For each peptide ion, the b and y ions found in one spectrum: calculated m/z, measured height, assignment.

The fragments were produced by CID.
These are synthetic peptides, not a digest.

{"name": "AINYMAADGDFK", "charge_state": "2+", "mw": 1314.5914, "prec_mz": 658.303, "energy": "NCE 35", "data": [[185.128,0.007,"b2+"],[294.181,0.165,"y2+"],[299.171,0.279,"b3+"],[362.169,0.004,"y7++"],[409.208,0.187,"y3+"],[462.235,0.237,"b4+"],[466.230,0.300,"y4+"],[566.242,0.427,"y10++"],[581.257,0.439,"y5+"],[593.275,0.363,"b5+"],[622.784,0.123,"y11++"],[652.294,0.320,"y6+"],[664.312,0.045,"b6+"],[723.331,1.000,"y7+"],[735.349,0.179,"b7+"],[850.376,0.151,"b8+"],[854.371,0.919,"y8+"],[907.398,0.066,"b9+"],[1017.435,0.378,"y9+"],[1022.425,0.134,"b10+"],[1131.478,0.549,"y10+"],[1169.493,0.263,"b11+"]]}

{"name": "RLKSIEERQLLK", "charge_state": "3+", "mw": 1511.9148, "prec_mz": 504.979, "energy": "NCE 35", "data": [[147.113,0.020,"y1+"],[187.144,0.001,"y3++"],[243.163,0.080,"b4++"],[251.173,0.004,"y4++"],[260.197,0.027,"y2+"],[270.192,0.004,"b2+"],[299.705,0.005,"b5++"],[329.224,0.053,"y5++"],[364.227,0.008,"b6++"],[373.281,0.013,"y3+"],[393.745,0.324,"y6++"],[398.287,0.025,"b3+"],[428.748,0.009,"b7++"],[458.267,0.013,"y7++"],[485.319,0.046,"b4+"],[514.809,0.037,"y8++"],[558.325,0.015,"y9++"],[598.404,0.019,"b5+"],[622.372,0.019,"y10++"],[627.370,0.290,"b10++"],[657.441,0.008,"y5+"],[678.914,0.025,"y11++"],[683.912,1.000,"b11++"],[727.446,0.179,"b6+"],[786.483,0.007,"y6+"],[856.489,0.015,"b7+"],[915.526,0.007,"y7+"],[1012.590,0.001,"b8+"],[1028.610,0.001,"y8+"]]}

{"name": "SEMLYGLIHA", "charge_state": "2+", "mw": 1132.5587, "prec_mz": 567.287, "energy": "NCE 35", "data": [[217.082,0.242,"b2+"],[227.114,0.129,"y2+"],[255.655,0.003,"y5++"],[337.187,0.015,"y6++"],[340.198,0.182,"y3+"],[348.122,0.357,"b3+"],[453.282,0.208,"y4+"],[459.249,0.293,"y8++"],[461.206,0.528,"b4+"],[510.303,0.983,"y5+"],[522.763,1.000,"b9++"],[523.771,0.080,"y9++"],[624.270,0.415,"b5+"],[673.367,0.988,"y6+"],[681.291,0.090,"b6+"],[786.451,0.419,"y7+"],[794.375,0.151,"b7+"],[907.459,0.135,"b8+"],[917.491,0.586,"y8+"],[1044.518,0.007,"b9+"],[1046.534,0.004,"y9+"]]}

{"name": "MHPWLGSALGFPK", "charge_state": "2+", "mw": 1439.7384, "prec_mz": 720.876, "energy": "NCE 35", "data": [[244.166,0.019,"y2+"],[269.107,0.365,"b2+"],[360.208,0.007,"y7++"],[366.159,0.010,"b3+"],[391.234,0.012,"y3+"],[405.192,0.005,"b7++"],[445.261,0.003,"y9++"],[448.255,0.019,"y4+"],[497.252,0.003,"b9++"],[525.763,0.005,"b10++"],[538.300,0.003,"y10++"],[552.239,0.021,"b4+"],[561.340,0.011,"y5+"],[586.827,0.123,"y11++"],[599.297,0.010,"b11++"],[632.377,0.014,"y6+"],[647.824,0.028,"b12++"],[655.356,0.043,"y12++"],[665.323,0.110,"b5+"],[776.430,0.107,"y8+"],[809.376,0.016,"b7+"],[880.413,0.006,"b8+"],[889.514,0.051,"y9+"],[993.497,0.014,"b9+"],[1050.519,0.015,"b10+"],[1075.594,0.022,"y10+"],[1172.646,1.000,"y11+"],[1197.587,0.048,"b11+"],[1294.640,0.009,"b12+"]]}

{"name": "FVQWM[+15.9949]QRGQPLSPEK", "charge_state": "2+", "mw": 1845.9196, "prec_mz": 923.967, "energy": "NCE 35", "data": [[276.155,0.007,"y2+"],[373.208,0.532,"y3+"],[375.203,0.047,"b3+"],[460.240,0.353,"y4+"],[506.283,0.004,"y9++"],[525.253,0.015,"b8++"],[561.282,0.041,"b4+"],[570.312,0.011,"y10++"],[573.324,0.028,"y5+"],[589.282,0.022,"b9++"],[637.809,0.006,"b10++"],[643.830,0.019,"y11++"],[670.377,1.000,"y6+"],[694.351,0.039,"b11++"],[708.317,0.017,"b5+"],[736.869,0.125,"y12++"],[737.867,0.077,"b12++"],[786.393,0.005,"b13++"],[798.436,0.015,"y7+"],[800.899,0.132,"y13++"],[836.376,0.028,"b6+"],[850.433,0.115,"y14++"],[850.914,0.115,"b14++"],[855.457,0.136,"y8+"],[992.477,0.077,"b7+"],[1011.558,0.063,"y9+"],[1049.499,0.047,"b8+"],[1139.617,0.077,"y10+"],[1177.557,0.970,"b9+"],[1274.610,0.025,"b10+"],[1286.652,0.058,"y11+"],[1387.694,0.379,"b11+"],[1472.731,0.048,"y12+"],[1474.726,0.683,"b12+"],[1600.790,0.006,"y13+"],[1700.821,0.037,"b14+"]]}